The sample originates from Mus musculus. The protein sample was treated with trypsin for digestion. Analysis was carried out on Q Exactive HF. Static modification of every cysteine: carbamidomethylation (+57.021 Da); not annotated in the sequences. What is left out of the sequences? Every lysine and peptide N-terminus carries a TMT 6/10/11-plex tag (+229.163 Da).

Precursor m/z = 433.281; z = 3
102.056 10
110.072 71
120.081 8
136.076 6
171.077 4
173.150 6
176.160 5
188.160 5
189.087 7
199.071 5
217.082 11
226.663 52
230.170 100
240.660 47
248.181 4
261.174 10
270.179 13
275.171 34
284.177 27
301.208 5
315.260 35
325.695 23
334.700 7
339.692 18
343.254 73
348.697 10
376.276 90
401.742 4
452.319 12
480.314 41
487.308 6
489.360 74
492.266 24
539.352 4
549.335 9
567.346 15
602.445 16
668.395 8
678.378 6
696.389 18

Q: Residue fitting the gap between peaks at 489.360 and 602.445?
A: Gap of 113.085 observed, consistent with residue mass 113.084 for leucine or isoleucine (L/I).

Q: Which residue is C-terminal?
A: That is lysine (K).

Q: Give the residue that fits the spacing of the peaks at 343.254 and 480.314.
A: The residue matching the gap of 137.060 is histidine (H), residue mass 137.059.

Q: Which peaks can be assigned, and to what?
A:
376.276  y1
489.360  y2
602.445  y3
343.254  b1
480.314  b2
240.660  b2++
567.346  b3
284.177  b3++
696.389  b4
348.697  b4++
549.335  b3-H2O
275.171  b3-H2O++
678.378  b4-H2O
339.692  b4-H2O++
315.260  a1
452.319  a2
539.352  a3
668.395  a4
189.087  int SE-CO
199.071  int SE-H2O
217.082  int SE
102.056  imm. E
110.072  imm. H
230.170  whole tag

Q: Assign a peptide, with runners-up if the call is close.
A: IHSEILK (0.99)

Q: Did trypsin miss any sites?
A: Count: 0.